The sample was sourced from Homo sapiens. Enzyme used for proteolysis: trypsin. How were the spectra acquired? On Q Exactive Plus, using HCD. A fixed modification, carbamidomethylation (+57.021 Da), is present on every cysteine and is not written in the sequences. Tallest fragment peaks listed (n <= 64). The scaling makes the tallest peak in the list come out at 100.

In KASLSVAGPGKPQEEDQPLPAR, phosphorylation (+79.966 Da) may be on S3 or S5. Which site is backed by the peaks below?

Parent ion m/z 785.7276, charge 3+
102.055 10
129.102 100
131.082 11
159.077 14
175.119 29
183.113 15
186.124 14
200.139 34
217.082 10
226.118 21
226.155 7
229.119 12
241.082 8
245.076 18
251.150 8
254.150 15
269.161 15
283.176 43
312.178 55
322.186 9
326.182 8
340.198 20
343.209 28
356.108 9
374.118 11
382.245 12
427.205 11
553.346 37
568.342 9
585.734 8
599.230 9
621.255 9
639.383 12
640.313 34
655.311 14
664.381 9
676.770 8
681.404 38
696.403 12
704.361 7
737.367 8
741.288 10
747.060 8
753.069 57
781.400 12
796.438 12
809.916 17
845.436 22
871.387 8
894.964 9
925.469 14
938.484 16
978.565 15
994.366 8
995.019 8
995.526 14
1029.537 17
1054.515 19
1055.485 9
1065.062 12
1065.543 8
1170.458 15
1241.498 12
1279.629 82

Ion(s) y18^2 at 938.484 and y19^2 at 995.019: match for S3, no match for S5. S3 is the modified position, so the peptide reads KAS[+79.9663]LSVAGPGKPQEEDQPLPAR.

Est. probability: 0.95
Assignments:
* 175.12 = y1 +R
* 343.21 = y3 +PA
* 553.35 = y5 +PL
* 681.40 = y6 +Q
* 796.44 = y7 +D
* 925.47 = y8 +E
* 1054.52 = y9 +E
* 1279.63 = y11 +PQ
* 640.31 = y11^2
* 704.36 = y12^2 +K
* 781.40 = y14^2 +PG
* 809.92 = y15^2 +G
* 845.44 = y16^2 +A
* 894.96 = y17^2 +V
* 938.48 = y18^2 +S
* 995.02 = y19^2 +L
* 200.14 = b2 +KA
* 737.37 = b7
* 326.18 = y3-17
* 664.38 = y6-17
* 1029.54 = y20-98^2
* 1065.06 = y21-98^2
* 183.11 = b2-17
* 269.16 = b3-98
* 382.25 = b4-98
* 568.34 = b6-98
* 639.38 = b7-98
* 696.40 = b8-98
* 978.57 = b11-98
* 753.07 = prec-98^3
* 186.12 = int. GK
* 217.08 = int. ED-28
* 226.12 = int. PQ
* 226.16 = int. KP
* 245.08 = int. ED
* 283.18 = int. PGK
* 340.20 = int. GPGK
* 356.11 = int. EED-18
* 374.12 = int. EED
* 599.23 = int. PQEED
* 102.06 = Imm-E
* 995.53 = y19^2 isotope